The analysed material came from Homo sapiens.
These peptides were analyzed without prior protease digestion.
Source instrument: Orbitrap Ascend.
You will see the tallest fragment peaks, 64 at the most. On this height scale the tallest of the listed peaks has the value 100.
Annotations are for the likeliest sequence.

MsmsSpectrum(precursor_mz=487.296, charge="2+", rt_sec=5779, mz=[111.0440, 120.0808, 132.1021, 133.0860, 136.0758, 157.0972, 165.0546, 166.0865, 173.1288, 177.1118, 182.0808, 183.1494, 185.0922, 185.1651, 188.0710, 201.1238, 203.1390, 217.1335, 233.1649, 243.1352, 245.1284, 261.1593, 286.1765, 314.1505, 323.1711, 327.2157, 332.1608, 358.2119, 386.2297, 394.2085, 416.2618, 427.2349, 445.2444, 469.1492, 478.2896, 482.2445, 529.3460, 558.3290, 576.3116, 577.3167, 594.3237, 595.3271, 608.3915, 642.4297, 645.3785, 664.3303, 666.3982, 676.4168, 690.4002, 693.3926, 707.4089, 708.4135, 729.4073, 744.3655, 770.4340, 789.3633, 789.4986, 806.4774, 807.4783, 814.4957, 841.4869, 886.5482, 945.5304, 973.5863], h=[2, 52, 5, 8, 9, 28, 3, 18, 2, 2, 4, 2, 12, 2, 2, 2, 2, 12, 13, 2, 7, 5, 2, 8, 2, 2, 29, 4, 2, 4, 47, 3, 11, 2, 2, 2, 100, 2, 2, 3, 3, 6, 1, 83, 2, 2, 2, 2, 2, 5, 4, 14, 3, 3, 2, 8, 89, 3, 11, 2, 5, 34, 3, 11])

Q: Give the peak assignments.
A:
y1 +L	132.1021
y2 +A	203.1390
y4 +GR	416.2618
y5 +L	529.3460
y6 +L	642.4297
y7 +F	789.4986
y8 +P	886.5482
b2 +SP	185.0922
b3 +F	332.1608
b4 +L	445.2444
b5 +L	558.3290
b7++ +GR	386.2297
b3-H2O	314.1505
b4-H2O	427.2349
a2	157.0972
p-H2O++	478.2896
p	973.5863
int. PF-CO	217.1335
int. FL-CO	233.1649
int. PF	245.1284
int. FL	261.1593
int. LGR	327.2157
int. PFL	358.2119
immonium F	120.0808

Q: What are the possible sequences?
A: SPFLLGRAL - near certain

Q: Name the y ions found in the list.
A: y1, y2, y4, y5, y6, y7 and y8.

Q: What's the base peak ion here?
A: At m/z 529.3460: y5, corresponding to the last 5 residues (LGRAL), charge 1+.

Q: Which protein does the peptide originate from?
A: Importin-9 (IPO9, Q96P70), residues 491 to 499.

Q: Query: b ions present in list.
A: b2, b3, b4, b5 and b7.